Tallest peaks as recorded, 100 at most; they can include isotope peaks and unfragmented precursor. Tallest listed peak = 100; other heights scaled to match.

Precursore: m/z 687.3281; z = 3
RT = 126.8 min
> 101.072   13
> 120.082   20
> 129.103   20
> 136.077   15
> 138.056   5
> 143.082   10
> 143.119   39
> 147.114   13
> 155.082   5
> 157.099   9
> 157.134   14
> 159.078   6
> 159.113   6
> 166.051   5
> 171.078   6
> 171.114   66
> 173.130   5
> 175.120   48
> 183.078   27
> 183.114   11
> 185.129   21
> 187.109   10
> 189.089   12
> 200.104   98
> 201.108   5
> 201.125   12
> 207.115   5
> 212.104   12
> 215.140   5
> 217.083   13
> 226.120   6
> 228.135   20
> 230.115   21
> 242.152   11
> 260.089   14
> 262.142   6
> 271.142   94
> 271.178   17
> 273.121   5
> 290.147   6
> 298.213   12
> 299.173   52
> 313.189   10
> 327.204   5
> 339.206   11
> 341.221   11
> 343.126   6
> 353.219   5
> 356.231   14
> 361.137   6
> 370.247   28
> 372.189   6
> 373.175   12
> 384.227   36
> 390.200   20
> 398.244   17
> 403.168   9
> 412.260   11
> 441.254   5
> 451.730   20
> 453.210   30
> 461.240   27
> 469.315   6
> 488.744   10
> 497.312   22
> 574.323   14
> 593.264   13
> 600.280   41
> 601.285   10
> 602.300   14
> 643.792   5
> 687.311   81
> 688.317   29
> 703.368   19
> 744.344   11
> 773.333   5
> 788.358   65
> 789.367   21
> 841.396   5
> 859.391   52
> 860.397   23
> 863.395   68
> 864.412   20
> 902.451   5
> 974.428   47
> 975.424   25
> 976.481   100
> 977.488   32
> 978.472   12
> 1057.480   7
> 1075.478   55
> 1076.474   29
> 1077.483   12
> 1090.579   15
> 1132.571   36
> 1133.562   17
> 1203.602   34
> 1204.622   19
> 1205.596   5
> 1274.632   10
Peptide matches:
* AQALLSGDTQTDATSFYDR [99%]
Modifications: none | Explained intensity: 43% | Backbone bonds with an ion: 12 of 18 | Source protein: Glucosidase 2 subunit beta (PRKCSH, P14314) | Protein positions: 253-271 | Protein's organism: Homo sapiens | Measured neutral mass: 2058.962 Da
Annotated peaks: y1 +R (175.120), y2 +D (290.147), y3 +Y (453.210), y4 +F (600.280), y6 +TS (788.358), y7 +A (859.391), y8 +D (974.428), y9 +T (1075.478), b2 +AQ (200.104), b3 +A (271.142), b4 +L (384.227), b5 +L (497.312), y2-NH3 (273.121), y7-H2O (841.396), y10-H2O++ (593.264), y11-H2O++ (643.792), y14-H2O++ (773.333), b2-NH3 (183.078), a4 (356.231), a5 (469.315), internal-SGD (260.089), internal-ALL (298.213), internal-QAL (313.189), internal-SGDT (361.137), internal-LSGD (373.175), immonium Q (101.072), immonium F (120.082), immonium Y (136.077), b2 iso1 (201.108), y4 iso1 (601.285), y6 iso1 (789.367), y7 iso1 (860.397), y8 iso1 (975.424), y9 iso1 (1076.474), y9 iso2 (1077.483)

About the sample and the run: The sample material stems from Homo sapiens. Experimental condition: method: Q Exactive, LC-MS/MS. Fragmentation | HCD.